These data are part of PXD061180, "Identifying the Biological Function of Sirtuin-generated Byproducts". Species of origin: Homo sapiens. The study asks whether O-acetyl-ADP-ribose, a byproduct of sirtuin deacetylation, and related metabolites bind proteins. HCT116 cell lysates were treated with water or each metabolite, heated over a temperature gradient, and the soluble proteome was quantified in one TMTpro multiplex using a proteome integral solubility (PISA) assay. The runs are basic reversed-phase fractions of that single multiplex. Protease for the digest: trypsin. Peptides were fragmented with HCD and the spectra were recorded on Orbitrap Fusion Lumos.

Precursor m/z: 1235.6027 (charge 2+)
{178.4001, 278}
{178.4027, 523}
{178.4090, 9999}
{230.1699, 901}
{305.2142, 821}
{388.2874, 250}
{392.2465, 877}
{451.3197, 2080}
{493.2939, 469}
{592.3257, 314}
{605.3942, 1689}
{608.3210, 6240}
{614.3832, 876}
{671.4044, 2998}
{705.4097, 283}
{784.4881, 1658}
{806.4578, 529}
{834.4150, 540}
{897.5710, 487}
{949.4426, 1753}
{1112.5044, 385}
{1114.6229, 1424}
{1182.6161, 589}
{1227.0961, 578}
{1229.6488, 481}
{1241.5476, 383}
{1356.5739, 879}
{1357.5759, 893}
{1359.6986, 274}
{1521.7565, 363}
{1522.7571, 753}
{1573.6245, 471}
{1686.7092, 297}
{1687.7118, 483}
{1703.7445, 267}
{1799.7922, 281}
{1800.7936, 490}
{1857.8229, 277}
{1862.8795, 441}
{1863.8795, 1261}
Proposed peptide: [TMTpro]-STDPEDYEDGC[Carbamidomethyl]ILGYK[TMTpro] (99%)
Mods: a TMTpro tag on the N-terminus, carbamidomethylation on C11 and a TMTpro tag on K16
Chemical formula: C95[13C]14H166N20[15N]4O38S
Theoretical neutral mass: 2469.1867 Da
Bonds covered: 13 of 15
Source protein: Sortilin (SORT1, Q99523)
Protein's organism: Homo sapiens
Order not fixed by the main ion series: P4-E5, G10-C11
Identified fragments:
608.3210	b3
671.4044	y3
451.3197	y1
949.4426	b6
784.4881	y4
1114.6229	y7
1357.5759	b9 13C
1356.5739	b9
392.2465	b1
614.3832	y2
305.2142	intact tag
1227.0961	precursor-17^2+
834.4150	b5
1800.7936	b13 13C
897.5710	y5
1687.7118	b12 13C
1229.6488	y8
1573.6245	b11
493.2939	b2
1862.8795	y13
1112.5044	b7
1241.5476	b8
1521.7565	y10
1686.7092	b12
1799.7922	b13